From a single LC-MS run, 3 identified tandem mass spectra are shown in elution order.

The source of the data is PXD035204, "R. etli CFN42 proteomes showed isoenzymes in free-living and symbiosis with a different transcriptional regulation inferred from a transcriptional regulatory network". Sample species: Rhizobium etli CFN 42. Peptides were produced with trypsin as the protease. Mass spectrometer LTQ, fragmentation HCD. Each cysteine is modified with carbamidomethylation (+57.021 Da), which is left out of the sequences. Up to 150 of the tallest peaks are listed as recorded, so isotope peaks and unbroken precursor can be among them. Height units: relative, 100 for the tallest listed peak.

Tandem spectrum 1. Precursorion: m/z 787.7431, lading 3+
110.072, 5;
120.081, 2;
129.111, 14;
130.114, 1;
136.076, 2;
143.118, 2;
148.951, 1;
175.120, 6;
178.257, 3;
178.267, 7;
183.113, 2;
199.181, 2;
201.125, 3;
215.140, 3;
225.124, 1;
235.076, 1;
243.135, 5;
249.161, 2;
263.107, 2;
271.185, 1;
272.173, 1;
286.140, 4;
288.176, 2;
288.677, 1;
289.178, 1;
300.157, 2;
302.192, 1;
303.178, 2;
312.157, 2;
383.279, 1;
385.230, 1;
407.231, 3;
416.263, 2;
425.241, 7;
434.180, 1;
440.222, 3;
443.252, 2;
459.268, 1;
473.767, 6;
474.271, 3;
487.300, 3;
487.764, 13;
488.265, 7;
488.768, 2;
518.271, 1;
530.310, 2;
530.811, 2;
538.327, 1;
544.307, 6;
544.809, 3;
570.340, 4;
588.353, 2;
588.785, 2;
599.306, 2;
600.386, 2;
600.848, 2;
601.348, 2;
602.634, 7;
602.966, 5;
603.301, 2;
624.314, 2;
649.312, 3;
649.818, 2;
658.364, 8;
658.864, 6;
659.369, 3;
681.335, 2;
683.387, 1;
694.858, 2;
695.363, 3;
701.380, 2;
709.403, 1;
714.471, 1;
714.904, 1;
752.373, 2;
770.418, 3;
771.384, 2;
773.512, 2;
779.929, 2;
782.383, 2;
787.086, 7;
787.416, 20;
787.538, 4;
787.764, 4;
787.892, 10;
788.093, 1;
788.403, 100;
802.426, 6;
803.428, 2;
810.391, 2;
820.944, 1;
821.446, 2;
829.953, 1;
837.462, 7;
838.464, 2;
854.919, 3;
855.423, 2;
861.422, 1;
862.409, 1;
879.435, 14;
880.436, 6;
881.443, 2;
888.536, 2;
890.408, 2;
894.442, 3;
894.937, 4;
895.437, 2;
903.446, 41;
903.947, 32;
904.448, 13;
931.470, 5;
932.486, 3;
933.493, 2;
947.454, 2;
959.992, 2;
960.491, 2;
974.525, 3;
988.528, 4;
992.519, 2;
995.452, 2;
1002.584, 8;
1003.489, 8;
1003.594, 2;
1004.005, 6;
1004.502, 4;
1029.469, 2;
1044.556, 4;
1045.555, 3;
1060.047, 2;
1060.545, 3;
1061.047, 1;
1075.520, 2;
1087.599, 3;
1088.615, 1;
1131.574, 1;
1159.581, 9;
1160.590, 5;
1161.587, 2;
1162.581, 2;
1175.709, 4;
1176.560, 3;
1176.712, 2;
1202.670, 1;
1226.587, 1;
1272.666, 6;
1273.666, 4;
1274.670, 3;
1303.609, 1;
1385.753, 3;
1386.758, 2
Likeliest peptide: ELISIPPIGEDDRDQPSQVPR [0.90]
Explained intensity: 24%
Source protein: Cell division protein FtsA (ftsA, Q2K6C7)
Interpreted peaks: y1 175.12, a2 215.14, b2-H2O 225.12, b2 243.14, y2 272.17, internal IGE 300.16, b4-H2O 425.24, b4 443.25, b5-H2O 538.33, y10++ 599.31, y6 683.39, y15++ 854.92, y15++ isotope 855.42, b16-H2O++ 879.44, y16-H2O++ 894.44, y16-NH3++ 894.94, y16-NH3++ isotope 895.44, y16++ 903.45, y16++ isotope 903.95, y16++ 2nd isotope 904.45, y17++ 959.99, y17++ isotope 960.49, y19++ 1060.05, y19++ isotope 1060.55, y19++ 2nd isotope 1061.05

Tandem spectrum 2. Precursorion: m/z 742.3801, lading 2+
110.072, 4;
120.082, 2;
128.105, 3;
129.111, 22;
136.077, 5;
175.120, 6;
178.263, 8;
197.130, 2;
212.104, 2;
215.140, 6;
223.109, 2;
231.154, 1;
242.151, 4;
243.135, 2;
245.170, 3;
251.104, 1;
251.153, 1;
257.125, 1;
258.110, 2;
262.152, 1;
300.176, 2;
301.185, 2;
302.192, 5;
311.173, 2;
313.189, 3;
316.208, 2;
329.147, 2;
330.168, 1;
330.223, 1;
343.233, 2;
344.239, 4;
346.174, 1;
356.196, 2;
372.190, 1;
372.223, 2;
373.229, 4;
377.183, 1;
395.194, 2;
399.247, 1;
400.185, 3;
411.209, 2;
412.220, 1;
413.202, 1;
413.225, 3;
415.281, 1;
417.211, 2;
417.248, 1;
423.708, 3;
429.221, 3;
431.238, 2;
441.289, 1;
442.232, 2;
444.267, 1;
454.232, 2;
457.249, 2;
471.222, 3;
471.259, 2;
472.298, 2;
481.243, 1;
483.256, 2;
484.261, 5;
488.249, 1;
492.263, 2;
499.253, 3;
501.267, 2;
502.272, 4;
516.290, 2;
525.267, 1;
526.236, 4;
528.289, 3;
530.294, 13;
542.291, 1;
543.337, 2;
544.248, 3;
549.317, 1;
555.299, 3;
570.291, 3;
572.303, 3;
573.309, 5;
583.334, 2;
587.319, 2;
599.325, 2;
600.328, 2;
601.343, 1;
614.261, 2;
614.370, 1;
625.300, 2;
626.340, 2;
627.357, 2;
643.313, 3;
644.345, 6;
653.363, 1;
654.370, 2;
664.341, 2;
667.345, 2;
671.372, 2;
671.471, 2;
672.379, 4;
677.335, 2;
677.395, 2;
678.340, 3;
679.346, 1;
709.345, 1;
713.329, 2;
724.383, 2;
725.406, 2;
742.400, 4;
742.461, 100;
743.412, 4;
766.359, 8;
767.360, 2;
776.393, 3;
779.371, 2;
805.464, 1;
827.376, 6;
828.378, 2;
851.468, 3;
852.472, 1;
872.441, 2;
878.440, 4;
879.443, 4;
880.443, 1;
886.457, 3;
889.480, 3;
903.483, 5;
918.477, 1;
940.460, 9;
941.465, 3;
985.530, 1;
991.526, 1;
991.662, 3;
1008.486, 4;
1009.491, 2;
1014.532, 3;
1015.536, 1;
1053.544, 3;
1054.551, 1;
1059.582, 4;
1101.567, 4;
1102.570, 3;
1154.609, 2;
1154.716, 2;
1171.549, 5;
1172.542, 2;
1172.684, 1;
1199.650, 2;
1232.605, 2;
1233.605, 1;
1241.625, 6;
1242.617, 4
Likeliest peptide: EISTLLCYEVTR [0.90]
Explained intensity: 11%
Source protein: Uracil phosphoribosyltransferase (upp, B3PXN0)
Interpreted peaks: imm Y 136.08, y1 175.12, a2 215.14, b2 243.14, b3 330.17, b4-H2O 413.20, y5 667.35, y6 827.38, y6 isotope 828.38, y7 940.46, y7 isotope 941.47, y8 1053.54, y8 isotope 1054.55, y10 1241.63

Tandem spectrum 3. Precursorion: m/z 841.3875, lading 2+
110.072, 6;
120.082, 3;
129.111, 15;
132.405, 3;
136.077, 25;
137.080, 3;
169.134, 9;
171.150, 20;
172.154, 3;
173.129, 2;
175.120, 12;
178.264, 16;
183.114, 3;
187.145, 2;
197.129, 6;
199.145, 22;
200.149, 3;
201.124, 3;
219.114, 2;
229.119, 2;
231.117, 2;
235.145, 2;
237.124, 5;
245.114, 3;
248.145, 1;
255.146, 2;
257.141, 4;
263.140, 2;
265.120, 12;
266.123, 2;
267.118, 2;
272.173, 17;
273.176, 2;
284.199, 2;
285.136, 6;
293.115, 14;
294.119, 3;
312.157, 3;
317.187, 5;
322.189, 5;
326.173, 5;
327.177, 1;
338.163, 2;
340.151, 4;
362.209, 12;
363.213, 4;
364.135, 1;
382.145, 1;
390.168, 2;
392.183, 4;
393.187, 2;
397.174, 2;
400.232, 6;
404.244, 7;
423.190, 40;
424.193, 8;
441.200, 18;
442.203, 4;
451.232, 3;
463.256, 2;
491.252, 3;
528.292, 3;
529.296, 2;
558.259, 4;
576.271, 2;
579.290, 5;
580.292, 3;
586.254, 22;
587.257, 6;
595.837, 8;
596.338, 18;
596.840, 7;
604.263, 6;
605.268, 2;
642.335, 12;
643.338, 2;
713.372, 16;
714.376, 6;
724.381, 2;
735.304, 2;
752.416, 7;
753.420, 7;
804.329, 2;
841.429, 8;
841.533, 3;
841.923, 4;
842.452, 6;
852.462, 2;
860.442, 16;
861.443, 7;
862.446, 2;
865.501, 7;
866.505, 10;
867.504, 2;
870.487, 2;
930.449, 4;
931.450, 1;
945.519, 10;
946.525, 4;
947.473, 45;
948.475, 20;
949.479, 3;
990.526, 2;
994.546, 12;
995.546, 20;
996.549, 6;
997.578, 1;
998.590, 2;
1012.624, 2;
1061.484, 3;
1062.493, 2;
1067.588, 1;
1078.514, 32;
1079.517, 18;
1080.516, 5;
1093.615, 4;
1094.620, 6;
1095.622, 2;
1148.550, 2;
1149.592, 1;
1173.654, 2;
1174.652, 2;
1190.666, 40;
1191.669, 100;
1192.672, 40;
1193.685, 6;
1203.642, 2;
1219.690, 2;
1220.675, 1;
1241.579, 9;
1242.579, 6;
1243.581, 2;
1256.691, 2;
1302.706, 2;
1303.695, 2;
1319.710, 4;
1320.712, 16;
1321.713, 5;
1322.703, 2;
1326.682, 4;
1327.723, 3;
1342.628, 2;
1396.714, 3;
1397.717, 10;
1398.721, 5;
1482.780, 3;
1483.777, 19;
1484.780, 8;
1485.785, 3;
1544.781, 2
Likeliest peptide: [Gln->pyro-Glu]-QEVTYMSFANQQPR [0.99]
Explained intensity: 37%
Source protein: Tol-Pal system protein TolB (tolB, Q2K4L8)
Interpreted peaks: imm F 120.08, imm Y 136.08, imm Y isotope 137.08, y1 175.12, y2-NH3 255.15, y2 272.17, y2 isotope 273.18, a3 312.16, b3 340.15, internal YMS-H2O 364.14, internal YMS 382.15, y3 400.23, b4-H2O 423.19, b4-H2O isotope 424.19, b4 441.20, internal ANQQ 442.20, y4 528.29, y4 isotope 529.30, a5 576.27, b5-H2O 586.25, b5-H2O isotope 587.26, b5 604.26, b5 isotope 605.27, y5 642.34, y5 isotope 643.34, y6 713.37, y6 isotope 714.38, b6 735.30, b7-H2O 804.33, y7 860.44, y7 isotope 861.44, y7 2nd isotope 862.45, y8-NH3 930.45, y8-NH3 isotope 931.45, y8 947.47, y8 isotope 948.48, y8 2nd isotope 949.48, y9-NH3 1061.48, y9-NH3 isotope 1062.49, y9 1078.51, y9 isotope 1079.52, y9 2nd isotope 1080.52, y10 1241.58, y10 isotope 1242.58, y10 2nd isotope 1243.58, y11 1342.63